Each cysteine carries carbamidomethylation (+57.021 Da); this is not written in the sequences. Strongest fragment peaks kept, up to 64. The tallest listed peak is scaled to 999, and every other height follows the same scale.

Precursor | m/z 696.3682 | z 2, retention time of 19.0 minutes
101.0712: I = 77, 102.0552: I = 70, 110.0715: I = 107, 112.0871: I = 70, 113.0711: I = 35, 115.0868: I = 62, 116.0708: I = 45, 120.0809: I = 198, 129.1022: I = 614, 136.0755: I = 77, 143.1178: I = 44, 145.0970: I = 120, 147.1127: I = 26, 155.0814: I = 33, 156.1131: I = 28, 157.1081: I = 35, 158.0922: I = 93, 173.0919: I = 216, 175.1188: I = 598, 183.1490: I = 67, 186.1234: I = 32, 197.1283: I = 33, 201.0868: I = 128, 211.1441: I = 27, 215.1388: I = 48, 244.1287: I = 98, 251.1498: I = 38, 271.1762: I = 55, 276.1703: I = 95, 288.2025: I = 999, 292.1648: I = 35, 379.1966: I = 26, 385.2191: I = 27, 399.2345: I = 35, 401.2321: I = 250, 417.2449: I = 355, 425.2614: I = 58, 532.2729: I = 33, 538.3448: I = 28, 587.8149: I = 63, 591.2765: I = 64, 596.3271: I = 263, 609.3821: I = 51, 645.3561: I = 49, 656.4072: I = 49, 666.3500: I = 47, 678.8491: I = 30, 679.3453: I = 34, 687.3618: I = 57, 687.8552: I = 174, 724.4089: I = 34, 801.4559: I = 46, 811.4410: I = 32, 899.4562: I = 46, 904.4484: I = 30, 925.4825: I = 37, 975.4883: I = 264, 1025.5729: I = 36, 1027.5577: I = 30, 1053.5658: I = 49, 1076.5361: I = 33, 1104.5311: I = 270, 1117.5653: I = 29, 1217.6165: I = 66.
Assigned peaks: 102.0552 imm E; 112.0871 imm R-17; 120.0809 imm F; 157.1081 y1-18; 158.0922 y1-17; 173.0919 a2; 175.1188 y1; 201.0868 b2; 244.1287 KD internal; 271.1762 y2-17; 276.1703 FK internal; 288.2025 y2; 385.2191 DRI internal; 399.2345 y3-18; 401.2321 y6^2+; 417.2449 y3; 532.2729 y4; 587.8149 y9-17^2+; 591.2765 b5; 596.3271 y9^2+; 645.3561 y5; 687.3618 precursor-18^2+; 687.8552 precursor-17^2+; 801.4559 y6; 899.4562 y7-17; 975.4883 b8; 1027.5577 y8-17; 1076.5361 a9; 1104.5311 b9; 1217.6165 b10
Top hit: AEFKDRIDELR - very strong
Elemental formula: C60H98N18O20
Monoisotopic mass: 1390.7205 Da
Precursor mass error: +1.0 ppm
Intensity explained: 69%
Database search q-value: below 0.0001
Protein: Chaperone protein skp (VSAL_I2418, B6EK48)
Protein positions: 56-66
Stretches of unproven order: A1-E2, F3-D5

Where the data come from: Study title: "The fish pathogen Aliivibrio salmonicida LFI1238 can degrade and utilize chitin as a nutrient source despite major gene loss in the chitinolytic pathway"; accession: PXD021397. Species of origin: Aliivibrio salmonicida LFI1238. The sample: strain: LFI1238; medium: minimal medium with 1% beta-chitin as sole carbon source; time: mid-exponential phase. enzyme=trypsin. Note that the data were acquired on Q Exactive with HCD fragmentation.